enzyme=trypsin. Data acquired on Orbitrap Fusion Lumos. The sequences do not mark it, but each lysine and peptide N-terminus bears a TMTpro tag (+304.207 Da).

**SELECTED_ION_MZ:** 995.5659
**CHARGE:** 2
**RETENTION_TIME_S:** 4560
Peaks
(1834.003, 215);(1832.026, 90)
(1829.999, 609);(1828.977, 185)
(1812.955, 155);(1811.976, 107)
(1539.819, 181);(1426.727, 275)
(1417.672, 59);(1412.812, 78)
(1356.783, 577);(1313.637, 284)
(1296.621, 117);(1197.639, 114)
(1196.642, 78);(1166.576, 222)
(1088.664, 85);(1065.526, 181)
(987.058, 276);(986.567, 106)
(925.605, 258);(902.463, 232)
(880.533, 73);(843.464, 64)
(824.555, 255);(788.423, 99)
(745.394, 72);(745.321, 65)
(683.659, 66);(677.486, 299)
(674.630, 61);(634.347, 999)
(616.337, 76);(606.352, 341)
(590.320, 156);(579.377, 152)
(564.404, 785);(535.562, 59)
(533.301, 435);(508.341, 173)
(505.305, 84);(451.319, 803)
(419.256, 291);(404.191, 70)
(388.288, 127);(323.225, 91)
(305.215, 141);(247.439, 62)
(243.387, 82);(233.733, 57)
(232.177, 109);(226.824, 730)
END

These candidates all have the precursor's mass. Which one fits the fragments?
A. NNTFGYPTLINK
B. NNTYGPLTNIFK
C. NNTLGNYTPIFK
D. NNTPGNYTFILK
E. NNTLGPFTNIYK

Answer: D (NNTPGNYTFILK). b and y ions matched in the spectrum: 6 for A, 6 for B, 6 for C, 17 for D and 6 for E.

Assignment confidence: high
Ion assignments: {"634.347": "b3", "451.319": "y1", "564.404": "y2", "1356.783": "y9", "533.301": "b2", "606.352": "a3", "677.486": "y3", "419.256": "b1", "1313.637": "b9", "987.058": "parent-NH3²⁺", "1426.727": "b10", "925.605": "y5", "824.555": "y4", "902.463": "b6", "1166.576": "b8", "1539.819": "b11", "1065.526": "b7", "305.215": "cleaved tag", "1296.621": "b9-NH3", "986.567": "parent-H2O²⁺", "788.423": "b5", "1088.664": "y6", "505.305": "a2", "616.337": "b3-H2O"}